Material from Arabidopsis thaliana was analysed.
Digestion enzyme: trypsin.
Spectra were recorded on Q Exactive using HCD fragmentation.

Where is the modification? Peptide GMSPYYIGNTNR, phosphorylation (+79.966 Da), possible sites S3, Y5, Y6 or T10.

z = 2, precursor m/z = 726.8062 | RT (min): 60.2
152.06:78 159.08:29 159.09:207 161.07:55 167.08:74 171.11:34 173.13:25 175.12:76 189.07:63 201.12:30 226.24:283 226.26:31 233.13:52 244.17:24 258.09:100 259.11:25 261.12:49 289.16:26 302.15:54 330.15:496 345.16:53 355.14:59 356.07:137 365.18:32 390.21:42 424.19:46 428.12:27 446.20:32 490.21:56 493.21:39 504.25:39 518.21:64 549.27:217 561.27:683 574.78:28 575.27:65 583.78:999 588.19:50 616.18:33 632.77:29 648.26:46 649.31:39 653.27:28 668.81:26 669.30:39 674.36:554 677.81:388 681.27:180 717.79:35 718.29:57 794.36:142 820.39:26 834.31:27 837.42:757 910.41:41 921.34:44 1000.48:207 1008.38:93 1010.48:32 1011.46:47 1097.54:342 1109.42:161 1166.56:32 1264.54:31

What is seen for y9^2+ at 549.27, y8 at 1000.48 and y9 at 1097.54 fits S3 and does not fit Y5. S3 accounts for y9^2+ at 549.27, y7 at 837.42 and y9 at 1097.54, which Y6 cannot do. The ions y5 at 561.27, y6 at 674.36 and y7 at 837.42 fit S3 and not T10. The modification is placed on S3, which gives GMS(ph)PYYIGNTNR.

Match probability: 0.99
Fragment ions: a2 at 161.07, IG internal at 171.11, y1 at 175.12, b2 at 189.07, PY-CO internal at 233.13, b3-H3PO4 at 258.09, PY internal at 261.12, y2 at 289.16, b4-H3PO4 at 355.14, b3 at 356.07, y3 at 390.21, PYY internal at 424.19, S(ph)PY internal at 428.12, y4 at 504.25, b5-H3PO4 at 518.21, y9^2+ at 549.27, y5 at 561.27, y10-H3PO4^2+ at 583.78, a5 at 588.19, b5 at 616.18, y10^2+ at 632.77, y11-H3PO4^2+ at 649.31, y6 at 674.36, prec-H3PO4^2+ at 677.81, b6-H3PO4 at 681.27, prec-H2O^2+ at 717.79, prec-NH3^2+ at 718.29, b7-H3PO4 at 794.36, y7-NH3 at 820.39, y7 at 837.42, y8 at 1000.48, y9 at 1097.54, y10-H3PO4 at 1166.56, y10 at 1264.54